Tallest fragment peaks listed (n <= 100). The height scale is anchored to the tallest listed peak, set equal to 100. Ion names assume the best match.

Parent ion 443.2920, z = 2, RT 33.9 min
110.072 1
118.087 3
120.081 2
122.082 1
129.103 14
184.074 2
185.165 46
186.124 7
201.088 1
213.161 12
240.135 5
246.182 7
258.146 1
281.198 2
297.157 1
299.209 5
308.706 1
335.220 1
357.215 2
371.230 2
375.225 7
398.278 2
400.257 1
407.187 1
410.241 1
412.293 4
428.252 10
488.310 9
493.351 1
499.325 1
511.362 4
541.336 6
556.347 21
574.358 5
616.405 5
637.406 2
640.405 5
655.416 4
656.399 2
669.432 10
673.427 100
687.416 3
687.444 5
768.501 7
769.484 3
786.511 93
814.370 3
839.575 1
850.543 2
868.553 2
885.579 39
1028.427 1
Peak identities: 118.09 [y1], 246.18 [y2], 375.23 [y3], 488.31 [y4], 616.41 [y5], 308.71 [y5 2+], 673.43 [y6], 786.51 [y7], 213.16 [b2], 398.28 [b4], 511.36 [b5], 640.41 [b6], 768.50 [b7], 357.22 [y3-H2O], 655.42 [y6-H2O], 656.40 [y6-NH3], 769.48 [y7-NH3], 493.35 [b5-H2O], 185.17 [a2], 885.58 [p], 186.12 [internal-GK], 240.14 [internal-EK-H2O], 258.15 [internal-EK], 299.21 [internal-LGK], 371.23 [internal-KIE], 412.29 [internal-LGKI], 428.25 [internal-GKIE], 499.33 [internal-KIEK]
Rank 1: VLGKIEKV (very high, 99%)
Modifications: none; Chemical formula: C41H76N10O11; Monoisotopic mass: 884.5695 Da; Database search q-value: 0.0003; Protein match: Lipopolysaccharide-responsive and beige-like anchor protein (LRBA, P50851); Organism: Homo sapiens; Residues the ladder does not order: none

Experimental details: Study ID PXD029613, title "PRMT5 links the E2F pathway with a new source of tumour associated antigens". The sample originates from Homo sapiens. Conditions of this sample: strain: HCT116; material: colon cancer cells. No digest: the peptides were measured without adding a protease. The spectra were recorded on Orbitrap Fusion Lumos.